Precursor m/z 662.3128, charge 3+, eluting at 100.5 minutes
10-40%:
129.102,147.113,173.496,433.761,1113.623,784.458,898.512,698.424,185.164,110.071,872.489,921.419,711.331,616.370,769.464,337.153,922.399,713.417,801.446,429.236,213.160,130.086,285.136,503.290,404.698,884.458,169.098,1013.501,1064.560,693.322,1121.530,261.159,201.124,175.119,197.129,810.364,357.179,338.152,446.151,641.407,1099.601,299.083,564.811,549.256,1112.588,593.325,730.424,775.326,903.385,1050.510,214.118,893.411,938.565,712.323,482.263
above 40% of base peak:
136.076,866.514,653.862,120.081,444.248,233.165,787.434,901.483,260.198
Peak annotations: 147.113 y1+ +K, 260.198 y2+ +L, 503.290 y4+ +QD, 616.370 y5+ +L, 730.424 y6+ +N, 787.434 y7+ +G, 901.483 y8+ +N, 1064.560 y9+ +Y, 261.159 b2+ +LF, 129.102 y1-H2O+, 130.086 y1-NH3+, 884.458 y8-NH3+, 712.323 y12-NH3++, 775.326 b6-H2O+, 903.385 b7-H2O+, 233.165 a2+, 357.179 int(LQD), 446.151 int(FHC[Carboxymethyl]), 110.071 immonium H, 120.081 immonium F, 136.076 immonium Y
Matches: {"LFFHC[Carboxymethyl]SQYNGNLQDLK": "99%"}
Mods: carboxymethylation on C5
Formula: C89H129N23O27S
Explained intensity: 39%
Bond coverage: 9 of 15
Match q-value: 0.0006
Protein's organism: Homo sapiens

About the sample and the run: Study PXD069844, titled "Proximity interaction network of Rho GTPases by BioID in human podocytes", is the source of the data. In terms of species, the sample is from Homo sapiens. Recorded for this sample: material: immortalized podocytes, streptavidin pulldown; treatment: BioID bait Cdc42; genotype: wild type. Digested with trypsin. Instrument for these spectra: Orbitrap Fusion.